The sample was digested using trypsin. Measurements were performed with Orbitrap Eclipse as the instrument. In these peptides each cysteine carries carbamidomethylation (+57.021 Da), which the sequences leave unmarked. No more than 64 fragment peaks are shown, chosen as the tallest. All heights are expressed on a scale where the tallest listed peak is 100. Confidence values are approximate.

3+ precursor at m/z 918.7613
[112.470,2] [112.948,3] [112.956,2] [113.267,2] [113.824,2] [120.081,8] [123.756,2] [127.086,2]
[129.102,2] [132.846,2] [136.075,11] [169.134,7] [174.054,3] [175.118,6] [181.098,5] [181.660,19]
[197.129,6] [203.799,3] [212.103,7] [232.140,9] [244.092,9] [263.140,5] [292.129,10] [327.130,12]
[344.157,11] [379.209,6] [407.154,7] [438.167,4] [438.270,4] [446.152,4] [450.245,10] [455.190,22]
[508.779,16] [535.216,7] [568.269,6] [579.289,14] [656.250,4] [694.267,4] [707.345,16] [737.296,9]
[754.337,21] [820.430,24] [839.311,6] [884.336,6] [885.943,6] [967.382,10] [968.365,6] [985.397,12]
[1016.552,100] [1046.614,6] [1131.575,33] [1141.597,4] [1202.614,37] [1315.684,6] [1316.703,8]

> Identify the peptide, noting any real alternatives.
1) YQDQSDFTPNDQLADPVLQEAFGR [high, 99%]

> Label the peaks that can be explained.
120.081  immonium F
136.075  immonium Y
169.134  internal PV-CO
175.118  y1
197.129  internal PV
212.103  internal PN
232.140  y2
244.092  internal QD
292.129  b2
327.130  internal PND
379.209  y3
407.154  b3
438.270  internal PVLQ
446.152  internal DQSD
450.245  y4
455.190  internal PNDQ
508.779  y9 2+
535.216  b4
568.269  internal PNDQL
579.289  y5
707.345  y6
820.430  y7
884.336  b7
967.382  b8-H2O
968.365  b8-NH3
985.397  b8
1016.552  y9
1131.575  y10
1202.614  y11
1315.684  y12